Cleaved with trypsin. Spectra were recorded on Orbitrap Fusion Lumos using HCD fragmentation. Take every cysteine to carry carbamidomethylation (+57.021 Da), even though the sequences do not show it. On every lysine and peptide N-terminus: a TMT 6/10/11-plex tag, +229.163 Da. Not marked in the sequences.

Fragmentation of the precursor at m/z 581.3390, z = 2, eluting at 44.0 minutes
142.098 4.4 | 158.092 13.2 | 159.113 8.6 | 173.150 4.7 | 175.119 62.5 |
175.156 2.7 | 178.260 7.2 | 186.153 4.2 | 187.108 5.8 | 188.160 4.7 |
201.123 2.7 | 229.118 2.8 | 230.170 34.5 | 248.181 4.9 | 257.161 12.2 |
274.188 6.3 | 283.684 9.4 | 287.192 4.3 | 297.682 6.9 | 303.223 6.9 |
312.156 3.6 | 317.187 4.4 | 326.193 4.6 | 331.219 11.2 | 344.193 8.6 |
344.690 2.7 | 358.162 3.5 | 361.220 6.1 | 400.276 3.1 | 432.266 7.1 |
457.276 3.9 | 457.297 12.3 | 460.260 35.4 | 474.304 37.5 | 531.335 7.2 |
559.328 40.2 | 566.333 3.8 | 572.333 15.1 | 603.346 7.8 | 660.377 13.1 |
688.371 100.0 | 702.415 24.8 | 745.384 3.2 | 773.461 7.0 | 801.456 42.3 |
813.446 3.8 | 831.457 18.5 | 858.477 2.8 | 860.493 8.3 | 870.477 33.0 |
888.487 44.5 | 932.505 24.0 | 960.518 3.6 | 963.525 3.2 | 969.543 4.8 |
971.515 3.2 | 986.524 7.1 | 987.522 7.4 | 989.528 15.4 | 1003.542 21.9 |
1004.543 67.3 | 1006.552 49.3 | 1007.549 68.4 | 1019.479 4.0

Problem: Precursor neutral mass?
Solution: By the relation M = (m/z − 1.00728) × 2, M is 1160.663 Da.

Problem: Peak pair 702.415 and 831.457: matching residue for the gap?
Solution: The spacing of 129.042 matches glutamate (E), whose residue mass is 129.043.

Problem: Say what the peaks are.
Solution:
* 175.119 = y1 +R
* 274.188 = y2 +V
* 361.220 = y3 +S
* 474.304 = y4 +L
* 603.346 = y5 +E
* 702.415 = y6 +V
* 831.457 = y7 +E
* 331.219 = b1 +T
* 460.260 = b2 +E
* 559.328 = b3 +V
* 688.371 = b4 +E
* 801.456 = b5 +L
* 888.487 = b6 +S
* 158.092 = y1-NH3
* 257.161 = y2-NH3
* 344.193 = y3-NH3
* 457.276 = y4-NH3
* 813.446 = y7-H2O
* 870.477 = b6-H2O
* 969.543 = b7-H2O
* 303.223 = a1
* 432.266 = a2
* 531.335 = a3
* 660.377 = a4
* 773.461 = a5
* 860.493 = a6
* 572.333 = precursor-H2O(2+)
* 159.113 = internal-SV-CO
* 187.108 = internal-SV
* 201.123 = internal-LS
* 229.118 = internal-EV
* 358.162 = internal-EVE
* 230.170 = tag ion

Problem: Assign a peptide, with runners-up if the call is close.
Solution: TEVELSVR
Probability: 0.99

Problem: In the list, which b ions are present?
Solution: b1, b2, b3, b4, b5 and b6.